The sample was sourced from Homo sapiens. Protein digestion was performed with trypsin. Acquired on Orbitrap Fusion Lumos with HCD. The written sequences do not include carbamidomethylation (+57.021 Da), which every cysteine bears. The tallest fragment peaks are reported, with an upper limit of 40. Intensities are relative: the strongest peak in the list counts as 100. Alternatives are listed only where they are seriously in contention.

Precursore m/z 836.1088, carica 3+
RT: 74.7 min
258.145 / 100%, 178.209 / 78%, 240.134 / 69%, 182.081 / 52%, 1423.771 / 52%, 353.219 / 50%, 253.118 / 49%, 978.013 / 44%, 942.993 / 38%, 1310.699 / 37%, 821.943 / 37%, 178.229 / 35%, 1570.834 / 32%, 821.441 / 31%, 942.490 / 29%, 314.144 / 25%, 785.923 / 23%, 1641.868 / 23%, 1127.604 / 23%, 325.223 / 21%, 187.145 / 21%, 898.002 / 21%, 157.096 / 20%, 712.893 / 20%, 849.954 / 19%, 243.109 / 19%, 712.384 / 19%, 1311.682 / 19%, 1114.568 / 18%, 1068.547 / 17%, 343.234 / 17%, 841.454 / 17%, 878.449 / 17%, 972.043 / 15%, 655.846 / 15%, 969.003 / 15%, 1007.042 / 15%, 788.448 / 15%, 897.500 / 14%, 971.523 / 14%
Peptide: GVTIPYRPK(+114.04)PSSSPVIFAGGQAY
Certainty: 0.90
Mods: a diglycine remnant of ubiquitin on K9
Elemental formula: C115H176N30O33
Monoisotopic mass: 2505.3016 Da
Bond coverage: 6 of 22
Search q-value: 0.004
Observed mass: 2505.305 Da
Specificity: one end was not made by the enzyme
Residues whose order the peaks leave open: G1-V2, P5-I16, F17-Q21
Annotation: 157.096: b2 | 182.081: y1 | 240.134: b3-H2O | 243.109: GGQ internal | 253.118: y2 | 258.145: b3 | 314.144: AGGQ internal | 353.219: b4-H2O | 897.500: b16^2+ | 898.002: b16^2+ iso1 | 1068.547: y19^2+ | 1127.604: b21^2+